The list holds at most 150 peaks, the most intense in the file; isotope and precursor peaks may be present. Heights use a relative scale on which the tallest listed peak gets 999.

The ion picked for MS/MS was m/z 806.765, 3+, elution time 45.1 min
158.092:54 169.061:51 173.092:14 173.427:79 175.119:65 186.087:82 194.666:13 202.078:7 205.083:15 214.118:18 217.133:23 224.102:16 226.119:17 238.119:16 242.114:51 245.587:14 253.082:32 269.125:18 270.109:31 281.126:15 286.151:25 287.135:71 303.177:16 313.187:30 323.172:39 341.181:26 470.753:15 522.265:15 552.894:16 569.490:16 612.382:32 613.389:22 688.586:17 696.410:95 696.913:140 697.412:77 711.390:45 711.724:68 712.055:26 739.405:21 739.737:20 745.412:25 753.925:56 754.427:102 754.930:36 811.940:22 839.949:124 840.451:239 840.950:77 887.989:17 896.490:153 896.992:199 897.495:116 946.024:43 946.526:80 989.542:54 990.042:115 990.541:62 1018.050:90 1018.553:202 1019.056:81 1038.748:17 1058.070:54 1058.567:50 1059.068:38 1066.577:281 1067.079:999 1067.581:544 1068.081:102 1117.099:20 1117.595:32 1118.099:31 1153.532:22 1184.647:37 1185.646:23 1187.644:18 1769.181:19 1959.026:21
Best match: NATPGSVLGDDYFLSRLPIVQR
Conf.: almost certain, 99%
Close rivals: -
Chemical formula: C108H172N30O33
Monoisotopic mass: 2417.2703 Da
Intensity explained: 60%
Bond coverage: 12 of 21
Protein: Aspergillus nuclease S1 (BVRB_8g199660, A0A0J8B9W4)
Species: Beta vulgaris
Measured neutral mass: 2417.273 Da
Order not shown by the fragments: N1-A2, G9-D10, Y12-L17, P18-V20
Ion assignments: a2 = 158.092 | b2-NH3 = 169.061 | y1 = 175.119 | b2 = 186.087 | internal PGS-H2O = 224.102 | internal PGS = 242.114 | b3-H2O = 269.125 | b3-NH3 = 270.109 | y2-NH3 = 286.151 | b3 = 287.135 | y2 = 303.177 | internal PGSV = 341.181 | y5 = 612.382 | y5 isotope = 613.389 | y11++ = 696.410 | y11++ isotope = 696.913 | y11++ 2nd isotope = 697.412 | y19+++ = 711.390 | y19+++ isotope = 711.724 | y19+++ 2nd isotope = 712.055 | y12-NH3++ = 745.412 | y12++ = 753.925 | y12++ isotope = 754.427 | y12++ 2nd isotope = 754.930 | y14++ = 839.949 | y14++ isotope = 840.451 | y14++ 2nd isotope = 840.950 | y15++ = 896.490 | y15++ isotope = 896.992 | y15++ 2nd isotope = 897.495 | y16++ = 946.024 | y16++ isotope = 946.526 | y17++ = 989.542 | y17++ isotope = 990.042 | y17++ 2nd isotope = 990.541 | y18++ = 1018.050 | y18++ isotope = 1018.553 | y18++ 2nd isotope = 1019.056 | y19-NH3++ = 1058.070 | y19-NH3++ isotope = 1058.567 | y19-NH3++ 2nd isotope = 1059.068 | y19++ = 1066.577 | y20++ = 1117.099 | y20++ isotope = 1117.595 | y20++ 2nd isotope = 1118.099

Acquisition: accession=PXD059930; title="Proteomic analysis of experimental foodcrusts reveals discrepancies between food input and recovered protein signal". Protease used: trypsin. The mass spectrometer used was Orbitrap Fusion, with HCD as the fragmentation method.